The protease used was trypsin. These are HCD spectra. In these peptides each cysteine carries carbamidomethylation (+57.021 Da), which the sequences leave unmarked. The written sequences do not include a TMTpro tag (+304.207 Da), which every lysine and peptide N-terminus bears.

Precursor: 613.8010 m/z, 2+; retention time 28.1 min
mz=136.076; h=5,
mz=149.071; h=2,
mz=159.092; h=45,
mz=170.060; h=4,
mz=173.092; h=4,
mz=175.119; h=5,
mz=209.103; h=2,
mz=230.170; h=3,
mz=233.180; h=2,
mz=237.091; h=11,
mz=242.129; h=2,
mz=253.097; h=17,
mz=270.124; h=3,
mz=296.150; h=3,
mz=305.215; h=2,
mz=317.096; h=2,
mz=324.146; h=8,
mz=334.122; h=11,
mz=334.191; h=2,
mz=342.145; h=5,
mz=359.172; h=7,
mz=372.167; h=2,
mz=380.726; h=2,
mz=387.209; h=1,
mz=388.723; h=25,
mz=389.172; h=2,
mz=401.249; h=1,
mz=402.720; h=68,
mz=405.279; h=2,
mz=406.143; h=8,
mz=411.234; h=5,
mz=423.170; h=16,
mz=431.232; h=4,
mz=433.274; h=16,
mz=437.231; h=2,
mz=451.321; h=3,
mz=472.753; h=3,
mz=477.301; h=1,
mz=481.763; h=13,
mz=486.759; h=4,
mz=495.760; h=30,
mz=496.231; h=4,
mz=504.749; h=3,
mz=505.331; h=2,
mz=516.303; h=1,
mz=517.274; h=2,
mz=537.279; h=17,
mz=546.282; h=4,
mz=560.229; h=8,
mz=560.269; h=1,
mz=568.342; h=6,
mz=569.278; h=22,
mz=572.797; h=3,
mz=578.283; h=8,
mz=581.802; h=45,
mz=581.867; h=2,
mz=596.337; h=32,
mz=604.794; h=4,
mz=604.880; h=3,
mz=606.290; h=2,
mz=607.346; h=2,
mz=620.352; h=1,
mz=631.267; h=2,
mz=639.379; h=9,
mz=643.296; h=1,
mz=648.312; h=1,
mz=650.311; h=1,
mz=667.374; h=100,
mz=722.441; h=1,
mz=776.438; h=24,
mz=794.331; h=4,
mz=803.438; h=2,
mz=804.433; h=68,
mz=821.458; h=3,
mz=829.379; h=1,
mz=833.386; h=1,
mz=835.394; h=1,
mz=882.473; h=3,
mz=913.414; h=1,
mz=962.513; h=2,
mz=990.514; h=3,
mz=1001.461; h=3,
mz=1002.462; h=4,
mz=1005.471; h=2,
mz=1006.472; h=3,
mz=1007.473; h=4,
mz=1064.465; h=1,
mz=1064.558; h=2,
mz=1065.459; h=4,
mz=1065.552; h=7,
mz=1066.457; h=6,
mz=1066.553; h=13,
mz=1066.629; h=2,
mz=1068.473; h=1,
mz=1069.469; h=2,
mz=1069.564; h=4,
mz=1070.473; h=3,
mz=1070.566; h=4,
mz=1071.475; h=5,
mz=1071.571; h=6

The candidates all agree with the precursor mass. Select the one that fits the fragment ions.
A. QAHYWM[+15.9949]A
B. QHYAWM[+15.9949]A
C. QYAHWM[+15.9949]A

C, i.e. QYAHWM[+15.9949]A.

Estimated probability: 0.99
Assigned peaks: 136.08 is imm(Y), 159.09 is imm(W), 173.09 is y(2)-CH4SO, 209.10 is int AH, 237.09 is y(2), 296.15 is int HW-CO, 305.22 is intact tag, 324.15 is int HW, 334.12 is int WM[+15.9949], 359.17 is y(3)-CH4SO, 372.17 is int YAH, 402.72 is b(4)^2+, 405.28 is a(1), 423.17 is y(3), 433.27 is b(1), 486.76 is b(5)-H2O^2+, 495.76 is b(5)^2+, 496.23 is y(4)-CH4SO, 560.23 is y(4), 560.27 is b(6)-H2O^2+, 568.34 is a(2), 569.28 is b(6)^2+, 581.80 is precursor-CH4SO^2+, 596.34 is b(2), 604.79 is precursor-H2O^2+, 631.27 is y(5), 639.38 is a(3), 667.37 is b(3), 776.44 is a(4), 794.33 is y(6), 804.43 is b(4), 962.51 is a(5), 990.51 is b(5)